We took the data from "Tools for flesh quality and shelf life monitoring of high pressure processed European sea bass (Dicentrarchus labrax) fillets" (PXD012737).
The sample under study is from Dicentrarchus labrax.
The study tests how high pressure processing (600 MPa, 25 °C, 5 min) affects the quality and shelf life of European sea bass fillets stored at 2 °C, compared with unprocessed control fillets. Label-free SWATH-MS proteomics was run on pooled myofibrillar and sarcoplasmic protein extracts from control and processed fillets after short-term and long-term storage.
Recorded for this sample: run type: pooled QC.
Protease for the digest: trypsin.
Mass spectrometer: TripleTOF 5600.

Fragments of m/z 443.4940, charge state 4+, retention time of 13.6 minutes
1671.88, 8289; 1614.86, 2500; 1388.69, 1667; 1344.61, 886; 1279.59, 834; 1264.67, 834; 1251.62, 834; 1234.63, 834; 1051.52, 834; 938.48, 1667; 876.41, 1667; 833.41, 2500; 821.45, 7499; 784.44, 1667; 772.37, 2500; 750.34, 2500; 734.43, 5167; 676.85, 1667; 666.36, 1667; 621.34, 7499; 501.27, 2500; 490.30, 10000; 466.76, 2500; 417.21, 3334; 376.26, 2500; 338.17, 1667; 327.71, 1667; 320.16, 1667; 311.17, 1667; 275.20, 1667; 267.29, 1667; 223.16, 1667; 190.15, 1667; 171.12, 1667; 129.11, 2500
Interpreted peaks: y3 (376.26) | y4 (490.30) | y5 (621.34) | y5++ (311.17) | y6 (734.43) | y7 (821.45) | y11 (1251.62) | y12 (1388.69) | y13+++ (501.27) | y14 (1614.86) | y15 (1671.88) | y11-NH3 (1234.63)
Best hit: VGLLHSQNTSLMNTKK
ID confidence: 99%
Other candidates: none
Molecular formula: C75H131N23O24S; Matched intensity: 55%; Cleavages seen: 10 of 15; Neutral mass: 1769.947 Da; Order taken from the database: S6-T9, T14-K16